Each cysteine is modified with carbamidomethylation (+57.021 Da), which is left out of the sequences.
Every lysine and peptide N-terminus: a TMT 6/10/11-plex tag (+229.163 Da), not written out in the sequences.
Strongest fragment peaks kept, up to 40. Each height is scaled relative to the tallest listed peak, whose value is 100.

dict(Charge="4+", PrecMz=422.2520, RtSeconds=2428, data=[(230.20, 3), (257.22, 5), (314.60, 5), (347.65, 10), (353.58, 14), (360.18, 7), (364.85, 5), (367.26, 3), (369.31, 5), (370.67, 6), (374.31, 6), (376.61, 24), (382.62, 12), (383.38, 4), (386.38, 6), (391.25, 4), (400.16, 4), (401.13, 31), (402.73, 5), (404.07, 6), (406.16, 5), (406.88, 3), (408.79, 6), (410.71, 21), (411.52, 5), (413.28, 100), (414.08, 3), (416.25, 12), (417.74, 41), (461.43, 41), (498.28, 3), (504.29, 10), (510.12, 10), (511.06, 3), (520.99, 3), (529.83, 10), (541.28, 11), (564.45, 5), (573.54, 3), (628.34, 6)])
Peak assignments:
* 353.58 = y5+++
* 410.71 = y3++
* 417.74 = precursor-H2O++++
* 461.43 = y4++
* 529.83 = y5++
* 541.28 = b3
* 573.54 = y6++
* 628.34 = b4
Interpretation: SSHSHTSKK, probability 0.99
PTMs: only the fixed ones
Elemental formula: C64[13C]12H127N18[15N]3O21
Precursor error: -2.4 ppm
Share of listed intensity explained: 32%
Bond coverage: 4 of 8
Protein match: Peptidyl-prolyl cis-trans isomerase (Ppil4, D4AEG3)
Taxon: Rattus norvegicus
Observed mass: 1684.979 Da
Order not fixed by the main ion series: S1-H3, S7-K9

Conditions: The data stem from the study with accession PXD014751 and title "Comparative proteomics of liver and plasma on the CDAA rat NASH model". organism=Rattus norvegicus. Sample conditions: strain: Han Wistar (RjHan:WI); time: 12 weeks on diet; diet: CDAA and CSAA animals mixed in one TMT plex. Digestion enzyme: trypsin. Setup: Orbitrap Fusion Lumos, CID. Fragment masses are of low resolution, good to about 0.5 m/z.